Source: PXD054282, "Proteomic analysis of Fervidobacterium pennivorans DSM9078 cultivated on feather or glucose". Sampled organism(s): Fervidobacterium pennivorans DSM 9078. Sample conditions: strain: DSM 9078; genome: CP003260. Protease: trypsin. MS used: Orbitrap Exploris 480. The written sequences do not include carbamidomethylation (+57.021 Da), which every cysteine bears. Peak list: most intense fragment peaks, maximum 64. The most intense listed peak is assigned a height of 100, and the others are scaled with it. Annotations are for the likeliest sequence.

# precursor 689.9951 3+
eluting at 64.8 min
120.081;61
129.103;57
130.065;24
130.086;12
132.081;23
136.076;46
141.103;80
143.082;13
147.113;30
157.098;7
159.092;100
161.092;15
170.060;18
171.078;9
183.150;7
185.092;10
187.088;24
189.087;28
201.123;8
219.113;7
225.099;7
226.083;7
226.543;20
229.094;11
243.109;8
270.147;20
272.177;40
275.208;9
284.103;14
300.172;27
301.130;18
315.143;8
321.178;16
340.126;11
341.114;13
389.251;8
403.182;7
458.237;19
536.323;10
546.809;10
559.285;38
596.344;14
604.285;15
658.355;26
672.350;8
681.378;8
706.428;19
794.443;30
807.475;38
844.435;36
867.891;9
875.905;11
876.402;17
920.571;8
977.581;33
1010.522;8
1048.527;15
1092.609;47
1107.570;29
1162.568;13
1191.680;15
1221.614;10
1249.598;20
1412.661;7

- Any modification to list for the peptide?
  Negative.

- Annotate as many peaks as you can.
  m/z 120.081: immonium F
m/z 129.103: y1-H2O
m/z 130.086: y1-NH3
m/z 136.076: immonium Y
m/z 147.113: y1
m/z 159.092: immonium W
m/z 161.092: y3(2+)
m/z 201.123: int VT
m/z 225.099: int HS
m/z 229.094: int NN
m/z 243.109: int QN
m/z 272.177: a2
m/z 300.172: b2
m/z 315.143: int WQ
m/z 321.178: y3
m/z 458.237: y4
m/z 559.285: y5
m/z 658.355: y6
m/z 844.435: y7
m/z 875.905: y15-H2O(2+)
m/z 876.402: y15-NH3(2+)
m/z 1048.527: y9
m/z 1162.568: y10
m/z 1249.598: y11
m/z 1412.661: y12

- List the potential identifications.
  LWQNNYSNGFWVTHSSK 98%

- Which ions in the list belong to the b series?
  b2.

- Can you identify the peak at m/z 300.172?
  m/z 300.172 represents b2, namely the first 2 residues (LW), charge 1+.

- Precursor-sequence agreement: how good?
  Expected m/z 689.9939; deviation +1.7 ppm.